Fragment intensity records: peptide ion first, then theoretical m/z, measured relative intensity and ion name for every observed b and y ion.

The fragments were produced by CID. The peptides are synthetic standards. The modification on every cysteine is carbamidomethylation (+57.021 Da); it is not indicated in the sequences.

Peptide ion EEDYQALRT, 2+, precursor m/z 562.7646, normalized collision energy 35
259.092 80 b(2)+
276.167 999 y(2)+
374.119 40 b(3)+
376.208 40 y(6)++
389.251 529 y(3)+
433.722 20 y(7)++
460.288 979 y(4)+
498.243 20 y(8)++
503.235 749 b(8)++
537.183 40 b(4)+
588.346 470 y(5)+
665.241 60 b(5)+
736.278 60 b(6)+
751.410 80 y(6)+
849.362 160 b(7)+
866.437 180 y(7)+
1005.464 40 b(8)+

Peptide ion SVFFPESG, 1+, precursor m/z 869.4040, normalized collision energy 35
334.176 50 b(3)+
389.167 999 y(4)+
481.245 80 b(4)+
536.235 320 y(5)+
578.297 30 b(5)+
683.304 320 y(6)+
707.340 120 b(6)+
794.372 290 b(7)+

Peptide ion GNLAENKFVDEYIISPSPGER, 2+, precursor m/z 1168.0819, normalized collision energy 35
458.236 90 y(4)+
485.235 20 b(5)+
545.268 40 y(5)+
599.278 30 b(6)+
624.317 20 y(11)++
642.321 400 y(6)+
681.830 10 y(12)++
727.373 60 b(7)+
729.353 999 y(7)+
731.365 40 y(13)++
804.899 20 y(14)++
842.437 420 y(8)+
868.946 20 y(15)++
874.442 140 b(8)+
895.952 20 b(16)++
925.968 120 y(16)++
939.468 10 b(17)++
955.521 260 y(9)+
973.510 160 b(9)+
990.489 50 y(17)++
1026.008 20 y(18)++
1082.550 50 y(19)++
1088.537 380 b(10)+
1118.584 230 y(10)+
1139.571 10 y(20)++
1217.580 80 b(11)+
1247.627 549 y(11)+
1362.654 400 y(12)+
1380.643 80 b(12)+
1461.722 300 y(13)+
1493.727 130 b(13)+
1606.811 340 b(14)+
1608.790 529 y(14)+
1693.843 150 b(15)+
1736.885 70 y(15)+
1850.928 50 y(16)+
1877.928 40 b(17)+
1979.971 20 y(17)+

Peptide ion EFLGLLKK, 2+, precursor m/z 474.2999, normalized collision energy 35
147.113 80 y(1)+
275.208 80 y(2)+
277.118 180 b(2)+
336.244 150 y(6)++
388.292 200 y(3)+
390.202 20 b(3)+
401.247 20 b(7)++
409.779 250 y(7)++
447.224 60 b(4)+
501.376 60 y(4)+
558.397 509 y(5)+
560.308 70 b(5)+
671.481 589 y(6)+
673.392 80 b(6)+
801.487 120 b(7)+
818.550 999 y(7)+

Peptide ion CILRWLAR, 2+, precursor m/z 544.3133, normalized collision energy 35
175.119 340 y(1)+
246.156 769 y(2)+
272.157 40 b(4)++
273.163 10 y(4)++
274.122 260 b(2)+
351.214 80 y(5)++
359.240 140 y(3)+
365.197 20 b(5)++
387.206 130 b(3)+
407.756 200 y(6)++
421.739 60 b(6)++
457.257 70 b(7)++
464.298 70 y(7)++
701.421 50 y(5)+
729.386 130 b(5)+
814.505 120 y(6)+
842.471 390 b(6)+
913.508 999 b(7)+

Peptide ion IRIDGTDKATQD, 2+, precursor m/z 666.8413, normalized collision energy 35
262.103 90 y(2)+
270.192 80 b(2)+
328.690 20 b(6)++
339.159 10 y(6)++
363.151 130 y(3)+
383.277 80 b(3)+
386.203 20 b(7)++
389.682 30 y(7)++
434.188 50 y(4)+
450.251 30 b(8)++
475.707 40 y(9)++
485.769 150 b(9)++
498.303 999 b(4)+
532.249 100 y(10)++
536.293 220 b(10)++
555.325 130 b(5)+
562.283 390 y(5)+
600.323 769 b(11)++
610.299 300 y(11)++
656.373 130 b(6)+
677.310 70 y(6)+
771.400 749 b(7)+
778.358 40 y(7)+
835.379 529 y(8)+
899.495 450 b(8)+
950.406 200 y(9)+
970.532 390 b(9)+
1063.490 70 y(10)+
1071.579 190 b(10)+

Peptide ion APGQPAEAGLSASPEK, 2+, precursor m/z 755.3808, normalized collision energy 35
354.177 250 b(4)+
373.208 80 y(3)+
430.230 10 y(9)++
451.230 20 b(5)+
460.240 60 y(4)+
522.267 30 b(6)+
530.269 20 y(11)++
531.277 30 y(5)+
578.796 170 y(12)++
618.309 100 y(6)+
642.825 20 y(13)++
651.310 80 b(7)+
671.336 30 y(14)++
719.862 320 y(15)++
722.347 60 b(8)+
731.393 20 y(7)+
788.415 90 y(8)+
859.452 120 y(9)+
892.452 30 b(10)+
979.484 20 b(11)+
988.495 90 y(10)+
1050.521 20 b(12)+
1059.532 50 y(11)+
1137.553 50 b(13)+
1156.584 999 y(12)+
1341.664 50 y(14)+
1363.649 30 b(15)+

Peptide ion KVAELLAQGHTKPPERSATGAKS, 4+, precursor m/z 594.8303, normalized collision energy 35
228.171 20 b(2)+
234.145 10 y(2)+
389.214 20 y(8)++
427.261 20 b(8)++
428.250 10 b(4)+
455.771 40 b(9)++
463.251 10 y(5)+
489.595 30 y(14)+++
502.262 20 y(10)++
508.602 30 y(15)+++
524.301 50 b(10)++
533.967 20 b(15)+++
541.334 60 b(5)+
550.788 130 y(11)++
551.289 100 y(16)+++
574.825 110 b(11)++
586.000 360 b(16)+++
612.662 90 y(18)+++
614.836 50 y(12)++
621.320 20 y(7)+
638.872 60 b(12)++
650.357 150 y(19)+++
654.419 30 b(6)+
665.360 70 y(13)++
672.373 30 b(19)+++
687.399 40 b(13)++
691.380 90 b(20)+++
693.371 140 y(20)+++
715.059 919 b(21)+++
717.050 999 y(21)+++
725.456 30 b(7)+
733.889 50 y(14)++
750.073 639 y(22)+++
757.757 150 b(22)+++
762.400 80 y(15)++
777.421 10 y(8)+
800.446 20 b(15)++
826.429 60 y(16)++
853.514 30 b(8)+
861.948 50 y(17)++
910.536 20 b(9)+
918.490 50 y(18)++
975.032 30 y(19)++
1008.055 80 b(19)++
1036.566 10 b(20)++
1039.553 10 y(20)++
1072.085 20 b(21)++
1100.569 20 y(11)+

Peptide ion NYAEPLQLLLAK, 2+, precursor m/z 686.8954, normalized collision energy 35
278.114 230 b(2)+
331.234 60 y(3)+
349.151 200 b(3)+
444.318 30 y(4)+
448.302 30 y(8)++
478.193 300 b(4)+
548.342 10 y(10)++
557.402 30 y(5)+
629.874 50 y(11)++
816.389 10 b(7)+
895.598 999 y(8)+
929.473 20 b(8)+
1024.640 390 y(9)+
1042.557 40 b(9)+
1095.677 619 y(10)+
1155.641 30 b(10)+
1226.678 20 b(11)+